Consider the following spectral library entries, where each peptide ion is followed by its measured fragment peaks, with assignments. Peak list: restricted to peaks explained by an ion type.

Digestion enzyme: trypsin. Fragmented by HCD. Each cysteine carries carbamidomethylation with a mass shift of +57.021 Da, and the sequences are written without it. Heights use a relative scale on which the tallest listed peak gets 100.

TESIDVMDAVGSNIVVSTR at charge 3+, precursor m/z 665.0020
175.1188 19 y1
187.0707 5 int DA
187.1077 11 int VS
202.0821 6 int SN
203.1022 26 a2
215.1025 8 int DV
231.0972 33 b2
241.0936 5 int GSN-H2O
247.0747 9 int MD
259.1032 6 int GSN
259.1400 4 y2-NH3
276.1663 9 y2
300.1184 13 b3-H2O
316.1498 11 int SID
318.1294 12 b3
363.1984 30 y3
372.1874 6 int GSNI
413.2028 7 b4-H2O
462.2654 41 y4
516.2959 7 y10 2+
546.2385 11 b5
561.3339 100 y5
627.2964 11 b6-H2O
645.3078 14 b6
658.9976 5 p-H2O 3+
659.3311 13 p-NH3 3+
674.4169 18 y6
758.3372 5 b7-H2O
788.4626 11 y7
872.9443 6 y17-H2O 2+
875.4930 15 y8
891.3754 17 b8
914.5027 7 y9-H2O
915.4934 15 y9-NH3
932.5138 71 y9
944.4034 6 b9-H2O
962.4124 11 b9
1031.5818 12 y10
1043.4786 9 b10-H2O
1061.4895 4 b10
1102.6282 5 y11
1319.5786 7 b13
Assignment confidence: 0.99